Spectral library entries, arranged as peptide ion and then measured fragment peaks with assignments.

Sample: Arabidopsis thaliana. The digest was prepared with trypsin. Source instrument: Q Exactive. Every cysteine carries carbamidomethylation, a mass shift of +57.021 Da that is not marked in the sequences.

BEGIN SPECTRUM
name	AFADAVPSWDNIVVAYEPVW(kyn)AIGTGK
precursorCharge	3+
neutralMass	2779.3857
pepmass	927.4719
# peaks
329.163,"5"
362.201,"14" [y4]
387.209,"9"
405.179,"14" [b4]
428.206,"8"
448.225,"6"
458.243,"13" [y9-NH3++]
476.212,"25" [b5]
486.192,"15"
504.246,"6"
530.257,"9"
546.319,"14" [y6]
561.234,"7"
575.285,"28" [b6]
582.212,"8"
600.244,"23" [int(PSWDN)]
668.304,"8"
685.332,"13"
696.307,"14"
713.326,"43" [int(PSWDNI)]
719.371,"8" [y7-NH3]
736.404,"22" [y7]
784.396,"6"
795.367,"9"
812.389,"23"
894.434,"11"
904.474,"15"
911.466,"24"
932.523,"100" [y9]
982.509,"13"
1043.554,"6" [y10-H2O]
1061.564,"38" [y10]
1110.516,"7"
1133.568,"13"
1174.519,"16" [b11]
1224.626,"68" [y11]
1287.604,"22" [b12]
1295.665,"87" [y12]
1394.739,"77" [y13]
1493.794,"50" [y14]
END SPECTRUM
Chance of being right: 90%

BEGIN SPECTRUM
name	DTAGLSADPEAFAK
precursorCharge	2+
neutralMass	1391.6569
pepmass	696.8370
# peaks
327.129,"7" [b4-H2O]
345.133,"33"
365.222,"13" [y3]
430.222,"7"
436.259,"12" [y4]
445.209,"7" [int(PEAF)]
458.218,"8" [b5]
662.349,"85" [y6]
777.389,"22" [y7]
848.418,"29" [y8]
935.449,"100" [y9]
1105.553,"43" [y11]
END SPECTRUM
Chance of being right: 99%